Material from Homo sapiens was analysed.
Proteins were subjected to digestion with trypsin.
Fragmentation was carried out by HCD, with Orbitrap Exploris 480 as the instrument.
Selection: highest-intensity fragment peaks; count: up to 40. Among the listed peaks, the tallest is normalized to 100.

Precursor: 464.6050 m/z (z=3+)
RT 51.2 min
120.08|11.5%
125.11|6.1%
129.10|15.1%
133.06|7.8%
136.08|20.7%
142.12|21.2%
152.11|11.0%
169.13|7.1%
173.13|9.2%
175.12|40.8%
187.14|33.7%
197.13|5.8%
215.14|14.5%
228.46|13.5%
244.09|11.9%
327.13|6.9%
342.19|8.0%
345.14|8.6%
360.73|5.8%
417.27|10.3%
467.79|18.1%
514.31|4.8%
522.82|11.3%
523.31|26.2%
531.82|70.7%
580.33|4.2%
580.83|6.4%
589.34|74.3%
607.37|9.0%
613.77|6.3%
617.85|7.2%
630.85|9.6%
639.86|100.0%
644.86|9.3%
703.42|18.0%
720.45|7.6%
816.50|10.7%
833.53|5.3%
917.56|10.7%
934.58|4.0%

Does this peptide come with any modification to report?
Modifications to report: none.

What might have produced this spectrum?
LTDQTLIYLRR
Assignment confidence: confident, 99%

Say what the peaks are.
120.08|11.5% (none)
125.11|6.1% (none)
129.10|15.1% (none)
133.06|7.8% (none)
136.08|20.7% (immonium Y)
142.12|21.2% (none)
152.11|11.0% (none)
169.13|7.1% (none)
173.13|9.2% (none)
175.12|40.8% (y1)
187.14|33.7% (a2)
197.13|5.8% (b2-18)
215.14|14.5% (b2)
228.46|13.5% (none)
244.09|11.9% (internal DQ)
327.13|6.9% (internal TDQ-18)
342.19|8.0% (none)
345.14|8.6% (internal TDQ)
360.73|5.8% (y5^2)
417.27|10.3% (y6^2)
467.79|18.1% (y7^2)
514.31|4.8% (none)
522.82|11.3% (y8-18^2)
523.31|26.2% (y8-17^2)
531.82|70.7% (y8^2)
580.33|4.2% (y9-18^2)
580.83|6.4% (y9-17^2)
589.34|74.3% (y9^2)
607.37|9.0% (y4)
613.77|6.3% (none)
617.85|7.2% (none)
630.85|9.6% (y10-18^2)
639.86|100.0% (y10^2)
644.86|9.3% (none)
703.42|18.0% (y5-17)
720.45|7.6% (y5)
816.50|10.7% (y6-17)
833.53|5.3% (y6)
917.56|10.7% (y7-17)
934.58|4.0% (y7)

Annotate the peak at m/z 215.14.
m/z 215.14 = b2; the first 2 residues (LT), charge 1+.